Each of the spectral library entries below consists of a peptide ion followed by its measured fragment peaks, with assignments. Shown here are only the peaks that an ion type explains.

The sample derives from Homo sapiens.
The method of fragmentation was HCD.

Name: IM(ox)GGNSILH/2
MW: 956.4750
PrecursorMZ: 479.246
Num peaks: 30
110.072 24 imm(H)
156.078 83 y1
197.129 20 b2-CH4SO
201.125 2 internal SI
205.066 5 internal M(ox)G
251.151 7 y2-H2O
261.128 32 b2
269.162 41 y2
318.150 3 b3
376.131 4 internal M(ox)GGN
382.246 5 y3
390.705 7 y8-CH4SO++
422.703 8 y8++
447.246 6 parent-CH4SO++
469.280 7 y4
512.245 4 b6-CH4SO
558.242 3 b6-H2O
576.246 4 b6
583.325 5 y5
625.332 6 b7-CH4SO
640.348 9 y6
671.323 4 b7-H2O
672.307 5 b7-NH3
679.354 6 y7-H2O
689.326 5 b7
697.365 100 y7
738.416 6 b8-CH4SO
780.403 11 y8-CH4SO
785.397 3 b8-NH3
844.401 21 y8
Assignment confidence: confident